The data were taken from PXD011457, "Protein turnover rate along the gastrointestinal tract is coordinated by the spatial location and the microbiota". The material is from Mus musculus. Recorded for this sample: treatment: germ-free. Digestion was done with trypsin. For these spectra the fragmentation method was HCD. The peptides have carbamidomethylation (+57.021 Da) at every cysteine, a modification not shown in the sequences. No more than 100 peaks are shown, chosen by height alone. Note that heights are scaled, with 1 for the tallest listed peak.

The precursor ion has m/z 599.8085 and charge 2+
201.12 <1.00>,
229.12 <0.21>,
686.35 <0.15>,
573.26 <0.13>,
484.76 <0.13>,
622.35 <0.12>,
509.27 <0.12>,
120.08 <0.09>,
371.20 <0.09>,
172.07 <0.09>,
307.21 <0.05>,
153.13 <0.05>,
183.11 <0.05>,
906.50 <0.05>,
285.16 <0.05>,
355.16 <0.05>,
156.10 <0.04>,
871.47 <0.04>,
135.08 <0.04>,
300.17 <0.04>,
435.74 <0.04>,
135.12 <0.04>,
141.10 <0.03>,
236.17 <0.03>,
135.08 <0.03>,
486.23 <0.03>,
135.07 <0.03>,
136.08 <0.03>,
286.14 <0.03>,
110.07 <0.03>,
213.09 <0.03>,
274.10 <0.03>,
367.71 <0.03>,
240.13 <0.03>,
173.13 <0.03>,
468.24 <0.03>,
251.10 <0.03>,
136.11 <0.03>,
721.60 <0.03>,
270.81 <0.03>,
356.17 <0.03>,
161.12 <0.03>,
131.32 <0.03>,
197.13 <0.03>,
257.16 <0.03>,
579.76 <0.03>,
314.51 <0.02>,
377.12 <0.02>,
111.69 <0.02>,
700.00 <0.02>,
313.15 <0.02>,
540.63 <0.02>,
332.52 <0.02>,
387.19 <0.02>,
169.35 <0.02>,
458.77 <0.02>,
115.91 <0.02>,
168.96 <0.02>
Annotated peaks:
y1 +K(+6) 153.13
y2 +M(ox) 300.17
y3 +A 371.20
y4 +D 486.23
y5 +S 573.26
y6 +I 686.35
b2 +DI 229.12
b3 +G 286.14
y1-H2O 135.12
y1-NH3 136.11
y2-CH4SO 236.17
y3-CH4SO 307.21
y5-CH4SO 509.27
y6-CH4SO 622.35
y9-CH4SO 906.50
a2 201.12
int(GN) 172.07
int(SDA) 274.10
int(IGN) 285.16
int(ISDA) 387.19
Match: DIGNIISDAM(ox)K(+6) (99%)
Mods: oxidation on M10 and a heavy SILAC label on K11
Chemical formula: C43[13C]6H85N13O19S
Calculated monoisotopic mass: 1197.6007 Da
Precursor error: +1.5 ppm
Matched intensity: 65%
Bonds covered: 8 of 10
Species: Mus musculus
Neutral mass: 1197.602 Da
Order not fixed by the main ion series: D1-I2, N4-I5